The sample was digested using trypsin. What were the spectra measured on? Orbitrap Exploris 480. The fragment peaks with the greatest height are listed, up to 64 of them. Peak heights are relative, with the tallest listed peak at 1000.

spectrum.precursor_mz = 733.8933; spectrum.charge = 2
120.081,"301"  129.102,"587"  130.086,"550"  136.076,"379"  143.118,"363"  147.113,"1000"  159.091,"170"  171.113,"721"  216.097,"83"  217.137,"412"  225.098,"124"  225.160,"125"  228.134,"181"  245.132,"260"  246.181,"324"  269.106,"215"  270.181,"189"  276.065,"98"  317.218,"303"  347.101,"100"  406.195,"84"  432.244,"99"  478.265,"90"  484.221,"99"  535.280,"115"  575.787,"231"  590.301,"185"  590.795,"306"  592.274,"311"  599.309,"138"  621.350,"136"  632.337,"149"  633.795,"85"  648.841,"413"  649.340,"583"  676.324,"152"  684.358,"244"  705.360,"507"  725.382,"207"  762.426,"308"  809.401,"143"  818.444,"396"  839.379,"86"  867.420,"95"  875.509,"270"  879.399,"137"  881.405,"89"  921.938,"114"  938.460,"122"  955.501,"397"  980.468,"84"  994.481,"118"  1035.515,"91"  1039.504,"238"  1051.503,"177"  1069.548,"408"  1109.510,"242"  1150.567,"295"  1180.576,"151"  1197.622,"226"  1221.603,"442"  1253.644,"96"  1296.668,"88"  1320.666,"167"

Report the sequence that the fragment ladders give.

The uncharged mass of the precursor at m/z 733.8933 (2+) is 1465.772 Da.

y series from the C-terminal end, starting value H2O + H+ (19.018):
y1 147.113: +128.095 = K
y2 246.181: +99.068 = V
y3 317.218: +71.037 = A
y4 432.244: +115.026 = D
y5 592.274: +160.030 = C(+57.02)
y6 705.360: +113.086 = L/I
y7 818.444: +113.084 = L/I
y8 955.501: +137.057 = H
y9 1069.548: +114.047 = N
y11 1296.668: +227.120 = a gap that fits A + R, or L/I + N, or Q + V (order open)
From the last y ion up to MH+: 170.11 = a gap that fits A + V, or G + L/I (order open)

b ions in order from the N-terminus, measured from a proton (1.007):
b2 171.113: +170.106 = a gap that fits A + V, or G + L/I (order open)
b3 270.181: +99.068 = V
b ion 649.340: +379.159 = a gap (residues unknown)
b ion 762.426: +113.086 = L/I
b ion 875.509: +113.083 = L/I
b ion 1150.567: +275.058 = a gap that fits C(+57.02) + D (order open)
b ion 1221.603: +71.036 = A
b ion 1320.666: +99.063 = V
What remains between the final b ion and the whole peptide (MH+, less water)? 128.10 = K

b 270.181 plus y 1069.548 differs from the neutral mass plus two protons by 128.06 = Q

Combined: [gap 170.106]VQNHLLC[Carbamidomethyl]DAVK. These steps give only the mass of each gap. L is written for L/I.

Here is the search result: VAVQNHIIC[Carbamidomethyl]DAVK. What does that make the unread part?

170.106 = VA (calculated 170.106)
The whole peptide comes to 1465.771 Da, against 1465.772 measured.

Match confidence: 0.99
Fragment ions: y1-H2O+ 129.10 | y1-NH3+ 130.09 | a2+ 143.12 | y1+ 147.11 | b2+ 171.11 | VQ internal 228.13 | y2+ 246.18 | b3+ 270.18 | C[Carbamidomethyl]D internal 276.07 | y3+ 317.22 | C[Carbamidomethyl]DA internal 347.10 | y4+ 432.24 | y9++ 535.28 | b10++ 575.79 | y10-H2O++ 590.30 | y10-NH3++ 590.80 | y5+ 592.27 | y10++ 599.31 | a6+ 621.35 | y11++ 648.84 | b6+ 649.34 | y12++ 684.36 | y6+ 705.36 | parent-NH3++ 725.38 | b7+ 762.43 | y7+ 818.44 | b8+ 875.51 | y8+ 955.50 | y9+ 1069.55 | b10+ 1150.57 | y10-NH3+ 1180.58 | b11+ 1221.60 | y11+ 1296.67 | b12+ 1320.67